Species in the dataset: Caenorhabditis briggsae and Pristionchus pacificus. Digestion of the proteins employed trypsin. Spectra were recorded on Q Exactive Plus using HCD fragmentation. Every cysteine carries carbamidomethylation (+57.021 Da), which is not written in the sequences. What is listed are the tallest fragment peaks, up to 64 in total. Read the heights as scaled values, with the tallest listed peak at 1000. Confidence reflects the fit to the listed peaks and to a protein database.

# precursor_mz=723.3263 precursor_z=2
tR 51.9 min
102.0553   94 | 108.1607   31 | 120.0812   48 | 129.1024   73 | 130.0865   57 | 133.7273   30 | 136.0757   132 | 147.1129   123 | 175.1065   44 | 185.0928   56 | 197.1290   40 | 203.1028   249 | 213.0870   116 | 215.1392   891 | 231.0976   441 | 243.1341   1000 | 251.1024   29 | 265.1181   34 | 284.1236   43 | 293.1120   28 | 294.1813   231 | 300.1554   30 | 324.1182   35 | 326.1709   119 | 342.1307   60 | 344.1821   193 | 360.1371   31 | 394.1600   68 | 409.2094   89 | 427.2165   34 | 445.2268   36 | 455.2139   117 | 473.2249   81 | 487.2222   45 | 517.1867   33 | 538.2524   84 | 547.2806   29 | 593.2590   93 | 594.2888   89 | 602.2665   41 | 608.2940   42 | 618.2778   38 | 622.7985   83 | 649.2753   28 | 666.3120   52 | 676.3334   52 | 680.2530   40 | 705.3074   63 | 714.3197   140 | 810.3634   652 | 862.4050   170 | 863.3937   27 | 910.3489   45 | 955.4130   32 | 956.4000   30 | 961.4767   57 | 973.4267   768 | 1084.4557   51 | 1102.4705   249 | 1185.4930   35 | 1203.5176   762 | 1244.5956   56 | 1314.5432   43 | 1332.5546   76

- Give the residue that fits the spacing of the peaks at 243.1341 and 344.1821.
  Taking the difference yields 101.0480, in agreement with threonine (T), residue mass 101.0477.

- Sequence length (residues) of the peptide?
  12 residues long.

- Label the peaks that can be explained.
  y1+ +K at 147.1129, y2+ +F at 294.1813, y3+ +D at 409.2094, y4+ +E at 538.2524, y5+ +Q at 666.3120, y7+ +SG at 810.3634, y8+ +Y at 973.4267, y8++ at 487.2222, y9+ +E at 1102.4705, y10+ +T at 1203.5176, y10++ at 602.2665, y11+ +E at 1332.5546, b2+ +LE at 243.1341, b3+ +T at 344.1821, b4+ +E at 473.2249, y1-H2O+ at 129.1024, y1-NH3+ at 130.0865, y8-H2O+ at 955.4130, y8-NH3+ at 956.4000, y9-H2O+ at 1084.4557, y10-H2O++ at 593.2590, y11-H2O+ at 1314.5432, b3-H2O+ at 326.1709, b4-H2O+ at 455.2139, b5-H2O+ at 618.2778, b6-H2O+ at 705.3074, a2+ at 215.1392, a4+ at 445.2268, parent-H2O++ at 714.3197, int. ET-CO at 203.1028, int. ET-H2O at 213.0870, int. ET at 231.0976, int. YS at 251.1024, int. EY-CO at 265.1181, int. EY at 293.1120, int. TEY at 394.1600, imm E at 102.0553, imm F at 120.0812, imm Y at 136.0757

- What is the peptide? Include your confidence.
  LETEYSGQEDFK
Chance of being right: 99%